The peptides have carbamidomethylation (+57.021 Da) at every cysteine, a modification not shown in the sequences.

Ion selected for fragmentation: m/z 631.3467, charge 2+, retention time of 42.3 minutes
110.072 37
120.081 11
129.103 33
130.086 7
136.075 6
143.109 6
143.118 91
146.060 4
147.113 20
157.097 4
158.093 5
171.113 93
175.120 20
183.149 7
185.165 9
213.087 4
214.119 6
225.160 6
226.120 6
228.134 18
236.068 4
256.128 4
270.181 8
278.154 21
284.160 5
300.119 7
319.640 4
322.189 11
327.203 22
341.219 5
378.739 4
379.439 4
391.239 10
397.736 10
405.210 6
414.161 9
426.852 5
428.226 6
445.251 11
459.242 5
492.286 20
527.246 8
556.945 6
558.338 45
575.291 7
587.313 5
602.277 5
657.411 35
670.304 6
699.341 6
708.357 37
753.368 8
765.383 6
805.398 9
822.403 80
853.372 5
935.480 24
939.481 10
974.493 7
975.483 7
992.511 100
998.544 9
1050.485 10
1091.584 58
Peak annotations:
mz,ion
147.11,y1 +K
278.15,y2 +M
391.24,y3 +I
492.29,y4 +T
708.36,y6 +SE
822.40,y7 +N
935.48,y8 +I
992.51,y9 +G
1091.58,y10 +V
171.11,b2 +AV
270.18,b3 +V
327.20,b4 +G
129.10,y1-H2O
130.09,y1-NH3
459.24,y8-H2O++
974.49,y9-H2O
975.48,y9-NH3
587.31,y11-NH3++
143.12,a2
157.10,internal VG
228.13,internal IN
Matches:
1) AVVGINSETIMK [99%]
PTMs: none
Chemical formula: C54H96N14O18S
Intensity explained: 63%
Protein match: Bifunctional methylenetetrahydrofolate dehydrogenase/cyclohydrolase, mitochondrial (MTHFD2, P13995)
Location: 93-104
Organism: Homo sapiens
Measured neutral mass: 1260.679 Da
Residues whose order the peaks leave open: A1-V2, S7-E8

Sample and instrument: The sample under study is from Homo sapiens. The data were collected using HCD fragmentation.